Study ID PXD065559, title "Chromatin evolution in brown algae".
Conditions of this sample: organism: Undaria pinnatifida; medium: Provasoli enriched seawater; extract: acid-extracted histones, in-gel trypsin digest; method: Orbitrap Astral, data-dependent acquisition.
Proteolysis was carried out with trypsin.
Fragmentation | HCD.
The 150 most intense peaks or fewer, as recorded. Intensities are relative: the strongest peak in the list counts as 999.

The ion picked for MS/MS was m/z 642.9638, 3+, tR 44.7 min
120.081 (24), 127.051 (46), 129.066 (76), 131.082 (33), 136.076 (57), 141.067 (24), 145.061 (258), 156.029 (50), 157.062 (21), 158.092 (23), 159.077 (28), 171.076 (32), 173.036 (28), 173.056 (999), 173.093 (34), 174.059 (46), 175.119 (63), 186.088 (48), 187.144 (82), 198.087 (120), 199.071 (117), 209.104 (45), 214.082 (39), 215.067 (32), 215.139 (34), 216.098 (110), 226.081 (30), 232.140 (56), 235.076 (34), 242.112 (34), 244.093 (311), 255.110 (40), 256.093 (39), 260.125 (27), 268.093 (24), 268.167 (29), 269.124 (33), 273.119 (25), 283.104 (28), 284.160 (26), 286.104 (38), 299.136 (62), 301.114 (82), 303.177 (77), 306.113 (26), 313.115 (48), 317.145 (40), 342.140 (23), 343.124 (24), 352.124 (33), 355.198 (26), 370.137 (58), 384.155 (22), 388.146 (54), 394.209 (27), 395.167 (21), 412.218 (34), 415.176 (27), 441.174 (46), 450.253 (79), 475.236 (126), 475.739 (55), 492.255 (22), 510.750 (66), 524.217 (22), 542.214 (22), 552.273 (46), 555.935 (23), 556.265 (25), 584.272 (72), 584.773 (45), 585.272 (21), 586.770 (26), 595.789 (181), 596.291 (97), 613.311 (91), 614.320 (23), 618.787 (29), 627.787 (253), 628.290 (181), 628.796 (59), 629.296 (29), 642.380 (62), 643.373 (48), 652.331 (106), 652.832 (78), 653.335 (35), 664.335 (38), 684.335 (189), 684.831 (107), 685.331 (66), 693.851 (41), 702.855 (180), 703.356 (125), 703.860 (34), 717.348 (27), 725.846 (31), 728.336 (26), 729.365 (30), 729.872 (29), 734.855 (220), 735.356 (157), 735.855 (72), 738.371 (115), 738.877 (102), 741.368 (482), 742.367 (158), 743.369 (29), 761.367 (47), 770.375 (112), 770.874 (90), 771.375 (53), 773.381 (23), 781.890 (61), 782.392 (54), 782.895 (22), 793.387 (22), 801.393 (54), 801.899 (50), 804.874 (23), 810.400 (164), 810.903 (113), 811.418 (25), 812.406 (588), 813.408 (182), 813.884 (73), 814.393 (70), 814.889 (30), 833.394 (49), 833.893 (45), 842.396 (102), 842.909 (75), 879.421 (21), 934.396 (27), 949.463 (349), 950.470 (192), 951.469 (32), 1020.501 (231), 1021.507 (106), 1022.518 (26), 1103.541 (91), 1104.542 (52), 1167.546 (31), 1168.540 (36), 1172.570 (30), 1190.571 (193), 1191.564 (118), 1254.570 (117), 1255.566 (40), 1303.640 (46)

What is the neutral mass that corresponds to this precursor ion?
1925.870 Da, obtained as 3 × (m/z − 1.00728).

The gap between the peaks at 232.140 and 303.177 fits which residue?
Here the gap is 71.037, a match for alanine (A) with its residue mass of 71.037.

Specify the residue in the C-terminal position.
R (arginine).

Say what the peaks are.
y1 = 175.119, y2 = 232.140, y3 = 303.177, y5 = 613.311, y7 = 741.368, y8 = 812.406, y9 = 949.463, y9++ = 475.236, y10 = 1020.501, y10++ = 510.750, y11 = 1167.546, y11++ = 584.272, y12 = 1254.570, y12++ = 627.787, y14++ = 734.855, y15++ = 770.375, y16++ = 813.884, y17++ = 842.396, b2 = 173.056, b3 = 244.093, b4 = 301.114, b5 = 388.146, y1-NH3 = 158.092, y11-CH4SO = 1103.541, y11-CH4SO++ = 552.273, y12-CH4SO = 1190.571, y12-CH4SO++ = 595.789, y12-H2O++ = 618.787, y14-CH4SO++ = 702.855, y14-H2O++ = 725.846, y15-CH4SO++ = 738.371, y15-H2O++ = 761.367, y16-CH4SO++ = 781.890, y16-H2O++ = 804.874, y17-CH4SO++ = 810.400, y17-H2O++ = 833.394, b3-H2O = 226.081, b4-H2O = 283.104, b5-H2O = 370.137, b6-H2O = 441.174, a2 = 145.061, a3 = 216.098, a4 = 273.119, internal-GA = 129.066, internal-SA-CO = 131.082, internal-SA-H2O = 141.067, internal-SA = 159.077, internal-AT = 173.093, internal-GAG = 186.088, internal-TL-CO = 187.144, internal-AH = 209.104, internal-TL = 215.139, internal-SM(+15.99) = 235.076, internal-SAT-H2O = 242.112, internal-SAT = 260.125, internal-SM(+15.99)A = 306.113, internal-GSAT = 317.145, imm. F = 120.081, imm. Y = 136.076, b2 isotope = 174.059, y9++ isotope = 475.739, y11++ isotope = 584.773, y11++ 2nd isotope = 585.272, y12-CH4SO++ isotope = 596.291, y5 isotope = 614.320, y12++ isotope = 628.290, y12++ 2nd isotope = 628.796, y12++ 3rd isotope = 629.296, y14-CH4SO++ isotope = 703.356, y14-CH4SO++ 2nd isotope = 703.860, y14++ isotope = 735.356, y14++ 2nd isotope = 735.855, y15-CH4SO++ isotope = 738.877, y7 isotope = 742.367, y7 2nd isotope = 743.369, y15++ isotope = 770.874, y15++ 2nd isotope = 771.375, y16-CH4SO++ isotope = 782.392, y16-CH4SO++ 2nd isotope = 782.895, y17-CH4SO++ isotope = 810.903, y8 isotope = 813.408, y16++ isotope = 814.393, y16++ 2nd isotope = 814.889, y17-H2O++ isotope = 833.893, y9 isotope = 950.470, y9 2nd isotope = 951.469, y10 isotope = 1021.507, y10 2nd isotope = 1022.518, y11-CH4SO isotope = 1104.542, y11 isotope = 1168.540, y12-CH4SO isotope = 1191.564, y12 isotope = 1255.566

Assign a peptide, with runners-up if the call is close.
- DGAGSATLSM(+15.99)AHAGAYFAGR	0.99

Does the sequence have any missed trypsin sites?
No.

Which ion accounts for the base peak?
m/z 173.056, ion b2, the first 2 residues (DG), charge 1+.

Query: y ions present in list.
y1, y2, y3, y5, y7, y8, y9, y10, y11, y12, y14, y15, y16 and y17.

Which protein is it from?
Malate dehydrogenase (malate dehydrogenase, A0A097IUL2, Undaria pinnatifida), residues 254 to 273.